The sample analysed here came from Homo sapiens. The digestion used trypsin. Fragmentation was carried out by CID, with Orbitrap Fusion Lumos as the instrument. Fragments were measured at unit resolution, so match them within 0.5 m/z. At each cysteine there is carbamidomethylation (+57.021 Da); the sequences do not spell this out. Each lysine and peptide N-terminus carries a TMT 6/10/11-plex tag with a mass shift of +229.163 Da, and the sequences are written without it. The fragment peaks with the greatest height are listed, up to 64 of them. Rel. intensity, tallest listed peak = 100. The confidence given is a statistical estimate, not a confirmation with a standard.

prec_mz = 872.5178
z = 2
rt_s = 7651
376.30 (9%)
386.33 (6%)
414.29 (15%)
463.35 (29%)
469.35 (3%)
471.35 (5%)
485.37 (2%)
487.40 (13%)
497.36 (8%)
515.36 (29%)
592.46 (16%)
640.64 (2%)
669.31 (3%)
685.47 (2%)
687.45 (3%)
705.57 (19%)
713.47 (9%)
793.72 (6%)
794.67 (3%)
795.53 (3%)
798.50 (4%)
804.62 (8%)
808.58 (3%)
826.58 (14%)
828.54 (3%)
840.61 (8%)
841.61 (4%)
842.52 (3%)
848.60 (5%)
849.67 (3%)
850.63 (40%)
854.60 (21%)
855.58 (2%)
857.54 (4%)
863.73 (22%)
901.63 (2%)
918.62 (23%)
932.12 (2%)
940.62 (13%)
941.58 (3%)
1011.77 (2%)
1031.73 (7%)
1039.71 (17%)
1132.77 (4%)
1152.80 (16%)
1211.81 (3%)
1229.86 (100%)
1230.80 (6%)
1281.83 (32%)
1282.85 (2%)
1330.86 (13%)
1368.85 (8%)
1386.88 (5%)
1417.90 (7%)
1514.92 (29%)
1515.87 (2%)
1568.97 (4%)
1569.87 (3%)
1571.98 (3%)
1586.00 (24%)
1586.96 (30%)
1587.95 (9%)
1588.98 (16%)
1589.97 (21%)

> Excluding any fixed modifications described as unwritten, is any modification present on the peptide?
None.

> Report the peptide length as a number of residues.
It contains 12 residues.

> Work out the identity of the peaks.
376.30: y1, 386.33: a2, 414.29: b2, 463.35: y2, 487.40: a3, 497.36: b3-H2O, 515.36: b3, 592.46: y3, 685.47: a5, 687.45: y4-H2O, 705.57: y4, 713.47: b5, 798.50: a6, 804.62: y5, 808.58: b6-H2O, 826.58: b6, 863.73: p-H2O 2+, 901.63: y6-NH3, 918.62: y6, 940.62: b7, 941.58: b7 iso1, 1011.77: a8, 1031.73: y7, 1039.71: b8, 1132.77: y8, 1152.80: b9, 1211.81: y9-H2O, 1229.86: y9, 1230.80: y9 iso1, 1281.83: b10, 1282.85: b10 iso1, 1330.86: y10, 1368.85: b11, 1417.90: y11

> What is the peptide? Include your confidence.
PSTPTINVLESK
Est. probability: 99%

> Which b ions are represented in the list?
b2, b3, b5, b6, b7, b8, b9, b10 and b11.

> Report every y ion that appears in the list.
y1, y2, y3, y4, y5, y6, y7, y8, y9, y10 and y11.

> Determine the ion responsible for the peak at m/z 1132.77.
Identity of m/z 1132.77: y8 - the last 8 residues (TINVLESK), charge 1+.

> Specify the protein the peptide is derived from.
Histone-lysine N-methyltransferase EZH2 (EZH2, Q15910), residues 365 to 376.